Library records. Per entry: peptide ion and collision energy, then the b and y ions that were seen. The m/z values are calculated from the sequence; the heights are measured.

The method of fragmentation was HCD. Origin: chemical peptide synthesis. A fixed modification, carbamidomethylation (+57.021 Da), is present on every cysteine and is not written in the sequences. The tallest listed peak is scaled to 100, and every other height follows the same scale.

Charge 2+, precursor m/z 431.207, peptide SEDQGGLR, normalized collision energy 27
{175.119, 25} y1
{217.082, 54} b2
{332.109, 11} b3
{345.224, 4} y3
{402.246, 38} y4
{530.305, 36} y5
{645.331, 100} y6

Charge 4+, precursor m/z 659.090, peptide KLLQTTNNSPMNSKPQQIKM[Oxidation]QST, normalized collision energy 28
{120.066, 8} y1
{207.098, 1} y2
{242.186, 2} b2
{355.270, 6} b3
{457.259, 12} b8++
{482.192, 2} y4
{483.329, 4} b4
{500.775, 25} b9++
{545.273, 42} y14+++
{549.301, 1} b10++
{574.283, 9} y15+++
{584.377, 2} b5
{610.286, 4} y5
{637.663, 6} b17+++
{646.337, 6} y11++
{671.843, 2} b12++
{685.424, 3} b6
{703.359, 19} y12++
{723.371, 2} y6
{760.363, 2} y20+++
{768.879, 14} y13++
{799.467, 10} b7
{817.405, 100} y14++
{860.921, 7} y15++
{913.510, 11} b8
{917.943, 2} y16++
{1000.542, 10} b9
{1076.541, 5} y9

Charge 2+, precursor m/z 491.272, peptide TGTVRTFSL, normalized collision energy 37
{132.102, 100} y1
{159.076, 60} b2
{219.134, 68} y2
{260.124, 17} b3
{366.202, 11} y3
{515.294, 31} b5
{616.341, 25} b6
{623.351, 50} y5
{722.420, 66} y6
{763.410, 21} b7
{823.467, 87} y7
{850.442, 20} b8
{880.489, 91} y8

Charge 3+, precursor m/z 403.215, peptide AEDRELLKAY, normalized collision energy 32
{182.081, 100} y1
{201.087, 18} b2
{236.611, 1} b4++
{253.118, 49} y2
{301.132, 1} b5++
{381.213, 30} y3
{446.766, 7} y7++
{472.215, 9} b4
{478.264, 52} b8++
{494.297, 12} y4
{504.280, 25} y8++
{513.783, 2} b9++
{568.801, 15} y9++
{601.258, 16} b5
{714.342, 9} b6
{827.426, 6} b7
{955.521, 4} b8

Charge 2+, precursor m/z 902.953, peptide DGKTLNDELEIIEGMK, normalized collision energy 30
{147.113, 31} y1
{278.153, 15} y2
{301.151, 38} b3
{335.175, 74} y3
{402.198, 69} b4
{464.217, 65} y4
{515.282, 39} b5
{577.301, 63} y5
{629.325, 16} b6
{690.385, 40} y6
{744.352, 19} b7
{816.929, 46} y14++
{819.428, 38} y7
{845.440, 53} y15++
{932.512, 35} y8
{986.479, 7} b9
{1061.555, 52} y9
{1115.521, 27} b10
{1176.582, 50} y10
{1228.606, 27} b11
{1290.625, 100} y11
{1341.690, 12} b12
{1403.709, 64} y12
{1470.732, 12} b13
{1504.756, 75} y13